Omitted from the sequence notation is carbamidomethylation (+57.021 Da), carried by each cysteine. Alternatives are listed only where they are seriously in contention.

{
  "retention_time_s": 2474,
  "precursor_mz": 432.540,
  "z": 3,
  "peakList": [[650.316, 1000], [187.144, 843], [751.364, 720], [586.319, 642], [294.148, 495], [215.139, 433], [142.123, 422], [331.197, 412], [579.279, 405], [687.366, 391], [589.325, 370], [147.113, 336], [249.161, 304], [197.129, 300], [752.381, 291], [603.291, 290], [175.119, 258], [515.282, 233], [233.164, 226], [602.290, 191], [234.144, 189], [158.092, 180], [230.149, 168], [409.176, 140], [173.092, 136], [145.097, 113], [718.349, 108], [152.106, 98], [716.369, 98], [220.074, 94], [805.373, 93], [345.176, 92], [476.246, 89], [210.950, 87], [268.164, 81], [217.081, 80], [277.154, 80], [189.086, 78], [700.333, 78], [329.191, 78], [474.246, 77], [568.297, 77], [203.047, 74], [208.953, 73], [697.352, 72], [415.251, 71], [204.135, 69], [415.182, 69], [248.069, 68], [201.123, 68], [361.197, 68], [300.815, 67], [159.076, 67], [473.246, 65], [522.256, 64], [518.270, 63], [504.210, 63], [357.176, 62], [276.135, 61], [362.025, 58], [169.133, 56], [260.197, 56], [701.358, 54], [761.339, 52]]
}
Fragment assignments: 147.113 y1 +K, 234.144 y2 +S, 331.197 y3 +P, 248.069 b2 +CS, 220.074 a2
Sequence: CSEAFVRDPSK
Probability: 0.90
Modified residues: only the fixed ones; Cleavages seen: 4 of 10; Protein match: Carnitine O-palmitoyltransferase 2, mitochondrial (Cpt2, P18886); Location: 512-522; Residues whose order the peaks leave open: C1-S2, E3-D8

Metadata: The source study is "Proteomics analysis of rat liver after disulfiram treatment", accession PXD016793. This one is from Rattus norvegicus. Sample conditions: strain: Sprague-Dawley; material: liver; treatment: none (standard diet alone); dose: 0 mg/kg body weight; medium: standard diet; time: 12 weeks. Enzymatic digestion was performed using trypsin. MS2 spectra: HCD, acquired on Q Exactive.